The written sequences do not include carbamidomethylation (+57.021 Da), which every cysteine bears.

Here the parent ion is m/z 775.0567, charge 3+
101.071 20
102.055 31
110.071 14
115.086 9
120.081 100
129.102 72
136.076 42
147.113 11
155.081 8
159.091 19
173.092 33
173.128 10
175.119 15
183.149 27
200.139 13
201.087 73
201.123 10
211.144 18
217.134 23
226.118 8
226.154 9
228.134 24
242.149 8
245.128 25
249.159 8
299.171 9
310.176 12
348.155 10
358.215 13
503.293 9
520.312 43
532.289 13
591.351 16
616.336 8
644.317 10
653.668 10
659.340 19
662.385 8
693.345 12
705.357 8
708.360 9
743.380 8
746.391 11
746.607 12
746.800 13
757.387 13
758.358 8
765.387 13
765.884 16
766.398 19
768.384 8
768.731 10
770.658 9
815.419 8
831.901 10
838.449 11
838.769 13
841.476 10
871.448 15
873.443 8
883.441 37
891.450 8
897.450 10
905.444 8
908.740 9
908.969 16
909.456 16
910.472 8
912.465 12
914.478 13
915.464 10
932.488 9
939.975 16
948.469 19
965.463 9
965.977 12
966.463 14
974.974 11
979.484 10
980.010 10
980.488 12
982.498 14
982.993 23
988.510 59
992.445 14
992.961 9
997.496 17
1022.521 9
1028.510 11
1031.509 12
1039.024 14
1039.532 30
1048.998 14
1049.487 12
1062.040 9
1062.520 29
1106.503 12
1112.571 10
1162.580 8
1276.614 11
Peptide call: AEFPIFDKVDVNGDNAAPLYK
Probability: 0.99
Monoisotopic mass: 2322.1532 Da
Precursor mass error: -2.1 ppm
Peak labels: [(102.055, "imm E"), (120.081, "imm F"), (129.102, "y1-H2O+"), (136.076, "imm Y"), (147.113, "y1+"), (173.092, "a2+"), (201.087, "b2+"), (310.176, "y2+"), (348.155, "b3+"), (358.215, "internal FPI"), (503.293, "y4-NH3+"), (520.312, "y4+"), (591.351, "y5+"), (659.340, "y18+++"), (662.385, "y6+"), (705.357, "b6+"), (708.360, "y19+++"), (743.380, "y14-H2O++"), (873.443, "y8-H2O+"), (883.441, "y16++"), (891.450, "y8+"), (939.975, "y17++"), (948.469, "b8+"), (988.510, "y18++"), (1062.040, "y19++"), (1062.520, "y10+"), (1162.580, "b10+"), (1276.614, "y12+")]

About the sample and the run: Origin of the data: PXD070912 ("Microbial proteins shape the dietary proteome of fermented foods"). The sample: material: tempeh; extract: SDS lysate, S-Trap tryptic peptides. Enzyme used for proteolysis: trypsin. The fragmentation method was HCD, and the measurements were made on Orbitrap Exploris 480.